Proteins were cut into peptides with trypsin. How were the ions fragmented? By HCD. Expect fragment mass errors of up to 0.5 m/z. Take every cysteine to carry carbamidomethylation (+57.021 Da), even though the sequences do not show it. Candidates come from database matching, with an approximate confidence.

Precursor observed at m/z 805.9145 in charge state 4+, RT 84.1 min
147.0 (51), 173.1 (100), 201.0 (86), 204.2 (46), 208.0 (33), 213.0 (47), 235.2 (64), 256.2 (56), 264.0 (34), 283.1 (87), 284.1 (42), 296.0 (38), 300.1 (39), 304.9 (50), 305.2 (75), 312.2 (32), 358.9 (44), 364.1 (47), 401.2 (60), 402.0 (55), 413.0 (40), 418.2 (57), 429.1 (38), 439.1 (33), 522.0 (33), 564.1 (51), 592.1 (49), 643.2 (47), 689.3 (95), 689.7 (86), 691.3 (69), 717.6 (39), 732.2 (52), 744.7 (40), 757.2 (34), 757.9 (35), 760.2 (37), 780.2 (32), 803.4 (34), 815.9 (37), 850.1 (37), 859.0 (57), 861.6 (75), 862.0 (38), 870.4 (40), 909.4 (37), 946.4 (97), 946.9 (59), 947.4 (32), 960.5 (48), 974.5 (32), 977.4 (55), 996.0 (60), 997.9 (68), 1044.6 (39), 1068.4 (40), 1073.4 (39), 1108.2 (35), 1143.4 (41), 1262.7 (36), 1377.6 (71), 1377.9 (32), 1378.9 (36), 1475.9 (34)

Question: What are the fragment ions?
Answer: 147.0 [y1], 173.1 [a2], 201.0 [b2], 204.2 [y2], 305.2 [y3], 364.1 [b3], 418.2 [y4], 803.4 [y16++], 861.6 [y25+++], 946.4 [y19++], 996.0 [y20++], 1044.6 [y11], 1143.4 [y12], 1377.6 [y14]

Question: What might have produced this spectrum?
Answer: SIYFQPPSFYVSAQDLPHVENGGVAVLTGK (high)